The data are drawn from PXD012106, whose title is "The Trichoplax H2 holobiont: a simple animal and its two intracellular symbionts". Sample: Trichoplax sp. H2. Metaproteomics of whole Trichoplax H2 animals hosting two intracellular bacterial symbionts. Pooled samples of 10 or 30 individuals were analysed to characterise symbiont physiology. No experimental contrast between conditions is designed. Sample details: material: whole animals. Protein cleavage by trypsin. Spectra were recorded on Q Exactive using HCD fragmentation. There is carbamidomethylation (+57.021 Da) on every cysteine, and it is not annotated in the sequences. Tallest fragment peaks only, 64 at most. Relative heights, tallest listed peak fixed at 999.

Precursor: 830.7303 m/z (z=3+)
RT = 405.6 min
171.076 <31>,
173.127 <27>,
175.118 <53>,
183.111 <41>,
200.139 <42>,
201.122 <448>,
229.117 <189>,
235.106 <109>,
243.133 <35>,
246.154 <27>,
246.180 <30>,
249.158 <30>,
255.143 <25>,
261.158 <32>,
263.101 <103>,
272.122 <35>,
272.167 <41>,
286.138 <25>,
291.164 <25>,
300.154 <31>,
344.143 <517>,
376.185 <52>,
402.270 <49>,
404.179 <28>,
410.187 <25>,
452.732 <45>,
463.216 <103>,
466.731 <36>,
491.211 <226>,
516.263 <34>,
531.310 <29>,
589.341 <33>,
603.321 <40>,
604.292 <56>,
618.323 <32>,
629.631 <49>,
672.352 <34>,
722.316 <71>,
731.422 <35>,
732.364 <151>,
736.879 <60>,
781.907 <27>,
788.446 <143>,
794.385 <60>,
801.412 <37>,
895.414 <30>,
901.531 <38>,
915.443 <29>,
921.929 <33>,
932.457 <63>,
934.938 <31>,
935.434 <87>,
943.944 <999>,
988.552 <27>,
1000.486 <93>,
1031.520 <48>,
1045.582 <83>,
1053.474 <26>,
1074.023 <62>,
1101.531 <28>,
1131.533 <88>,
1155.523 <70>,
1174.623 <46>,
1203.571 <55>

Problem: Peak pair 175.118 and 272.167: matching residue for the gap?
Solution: Here the gap is 97.049, a match for proline (P) with its residue mass of 97.053.

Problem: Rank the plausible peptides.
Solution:
1) DIDFLPSDDENRLLDEVMTPR - 99%

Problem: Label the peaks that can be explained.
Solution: 175.118 (y(1)), 201.122 (a(2)), 229.117 (b(2)), 235.106 (DF-CO internal), 255.143 (y(2)-NH3), 261.158 (FL internal), 263.101 (DF internal), 272.167 (y(2)), 344.143 (b(3)), 376.185 (IDF internal), 463.216 (a(4)), 491.211 (b(4)), 603.321 (y(5)), 604.292 (b(5)), 672.352 (y(11)++), 732.364 (y(6)), 736.879 (y(12)++), 794.385 (y(13)++), 895.414 (y(15)++), 934.938 (y(16)-H2O++), 935.434 (b(16)-H2O++), 943.944 (y(16)++), 1000.486 (y(17)++), 1074.023 (y(18)++), 1131.533 (y(19)++)

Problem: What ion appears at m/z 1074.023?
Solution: The peak at m/z 1074.023 belongs to y(18)++, i.e. the last 18 residues (FLPSDDENRLLDEVMTPR), charge 2+.

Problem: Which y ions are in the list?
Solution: y1, y2, y5, y6, y11, y12, y13, y15, y16, y17, y18 and y19.